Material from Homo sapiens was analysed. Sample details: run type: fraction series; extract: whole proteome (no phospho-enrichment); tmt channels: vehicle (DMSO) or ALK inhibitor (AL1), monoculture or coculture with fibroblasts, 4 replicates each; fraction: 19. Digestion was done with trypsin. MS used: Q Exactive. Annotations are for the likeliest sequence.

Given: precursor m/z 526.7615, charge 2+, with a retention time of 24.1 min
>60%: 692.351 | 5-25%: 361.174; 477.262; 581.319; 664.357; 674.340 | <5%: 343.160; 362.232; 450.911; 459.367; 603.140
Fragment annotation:
y4-H2O: 343.160
y4: 361.174
b1: 362.232
b2: 477.262
a4: 664.357
b4-H2O: 674.340
b4: 692.351
Ranked matches:
#1 (tmtpro)-GDSQPSAS [90%]
Modifications: a TMTpro tag on the N-terminus | Formula: C36[13C]7H70N10[15N]2O18 | Share of listed intensity explained: 90% | Bond coverage: 3 of 7 | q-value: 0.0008 | Source protein: OCIA domain-containing protein 2 (OCIAD2, Q56VL3) | Position in protein: 147-154 | Taxon: Homo sapiens | Neutral mass: 1051.508 Da